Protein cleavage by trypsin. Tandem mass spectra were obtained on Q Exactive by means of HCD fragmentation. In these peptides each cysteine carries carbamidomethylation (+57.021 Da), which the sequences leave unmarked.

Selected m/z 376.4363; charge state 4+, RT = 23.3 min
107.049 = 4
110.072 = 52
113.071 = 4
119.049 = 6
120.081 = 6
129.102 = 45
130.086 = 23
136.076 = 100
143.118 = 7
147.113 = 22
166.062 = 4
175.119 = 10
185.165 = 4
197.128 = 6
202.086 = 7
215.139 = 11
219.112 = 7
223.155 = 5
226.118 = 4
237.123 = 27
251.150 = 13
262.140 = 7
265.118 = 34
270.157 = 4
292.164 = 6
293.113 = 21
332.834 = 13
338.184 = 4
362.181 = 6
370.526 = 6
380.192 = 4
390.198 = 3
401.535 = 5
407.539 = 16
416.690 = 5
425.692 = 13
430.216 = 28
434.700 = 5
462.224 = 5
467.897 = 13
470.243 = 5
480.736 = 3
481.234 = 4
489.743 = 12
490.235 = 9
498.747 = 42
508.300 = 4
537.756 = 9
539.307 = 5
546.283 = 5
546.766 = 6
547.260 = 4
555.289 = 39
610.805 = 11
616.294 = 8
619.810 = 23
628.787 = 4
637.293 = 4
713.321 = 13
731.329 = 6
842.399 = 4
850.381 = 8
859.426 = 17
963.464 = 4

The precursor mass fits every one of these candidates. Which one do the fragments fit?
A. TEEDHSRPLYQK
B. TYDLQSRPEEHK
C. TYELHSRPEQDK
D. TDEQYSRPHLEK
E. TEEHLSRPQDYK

C (TYELHSRPEQDK).

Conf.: 99%
Assignments: immonium H (110.072), y1-18 (129.102), y1-17 (130.086), immonium Y (136.076), y1 (147.113), internal LH-28 (223.155), a2 (237.123), internal LH (251.150), y2 (262.140), b2 (265.118), internal YE (293.113), y8(3+) (332.834), internal LHS (338.184), internal ELH-18 (362.181), y9(3+) (370.526), internal ELH (380.192), y3 (390.198), y7(2+) (430.216), y11(3+) (467.897), y8-18(2+) (489.743), y8-17(2+) (490.235), y8(2+) (498.747), y9-18(2+) (546.283), y9(2+) (555.289), y10-18(2+) (610.805), y5 (616.294), y10(2+) (619.810), b6-18 (713.321), b6 (731.329), y7-17 (842.399), y7 (859.426)